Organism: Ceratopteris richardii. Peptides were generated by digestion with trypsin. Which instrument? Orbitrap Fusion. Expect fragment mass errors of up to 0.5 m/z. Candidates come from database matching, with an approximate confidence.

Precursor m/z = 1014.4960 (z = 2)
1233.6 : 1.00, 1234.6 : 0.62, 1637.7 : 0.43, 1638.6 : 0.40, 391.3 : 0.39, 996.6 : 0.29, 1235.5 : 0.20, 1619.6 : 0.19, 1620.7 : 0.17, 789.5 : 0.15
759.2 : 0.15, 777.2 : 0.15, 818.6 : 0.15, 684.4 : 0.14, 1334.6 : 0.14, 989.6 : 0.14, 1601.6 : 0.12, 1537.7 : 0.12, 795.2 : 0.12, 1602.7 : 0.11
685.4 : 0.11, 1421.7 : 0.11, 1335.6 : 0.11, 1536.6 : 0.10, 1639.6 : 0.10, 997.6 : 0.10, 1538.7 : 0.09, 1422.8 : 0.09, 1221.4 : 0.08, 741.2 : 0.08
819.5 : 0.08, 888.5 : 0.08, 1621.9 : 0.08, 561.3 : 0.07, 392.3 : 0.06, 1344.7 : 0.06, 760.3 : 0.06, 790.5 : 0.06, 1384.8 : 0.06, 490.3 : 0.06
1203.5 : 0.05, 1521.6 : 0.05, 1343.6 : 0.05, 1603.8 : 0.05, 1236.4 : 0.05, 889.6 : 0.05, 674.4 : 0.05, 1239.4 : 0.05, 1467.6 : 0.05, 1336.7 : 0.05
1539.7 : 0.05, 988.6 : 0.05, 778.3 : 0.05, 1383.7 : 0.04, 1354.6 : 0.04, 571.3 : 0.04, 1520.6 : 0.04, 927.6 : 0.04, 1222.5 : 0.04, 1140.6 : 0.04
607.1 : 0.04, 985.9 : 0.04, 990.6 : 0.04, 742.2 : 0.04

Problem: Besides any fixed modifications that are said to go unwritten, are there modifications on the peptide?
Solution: None to report.

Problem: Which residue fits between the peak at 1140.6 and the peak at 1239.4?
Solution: The step is 98.8; valine (V) has residue mass 99.1 and matches it.

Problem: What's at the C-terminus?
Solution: K, that is, lysine.

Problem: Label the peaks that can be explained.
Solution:
391.3  y3
490.3  y4
561.3  y5
674.4  y6
789.5  y7
888.5  y8
989.6  y9
1233.6  y11
1334.6  y12
1421.7  y13
1536.6  y14
927.6  y17^2
607.1  b6
795.2  b8
1140.6  b11
1239.4  b12
1354.6  b13
1467.6  b14
1637.7  b16
777.2  b8-H2O
1221.4  b12-H2O
1520.6  b15-H2O
1619.6  b16-H2O
392.3  y3 M+1
778.3  b8-H2O M+1
790.5  y7 M+1
889.6  y8 M+1
990.6  y9 M+1
1234.6  y11 M+1
1335.6  y12 M+1
1422.8  y13 M+1
1537.7  y14 M+1
1620.7  b16-H2O M+1
1638.6  b16 M+1

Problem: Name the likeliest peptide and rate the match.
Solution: SSSTEDSTPFTVDIAVPFK (confidence 0.99)

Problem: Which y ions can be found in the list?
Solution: y3, y4, y5, y6, y7, y8, y9, y11, y12, y13, y14 and y17.

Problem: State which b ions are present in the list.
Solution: b6, b8, b11, b12, b13, b14 and b16.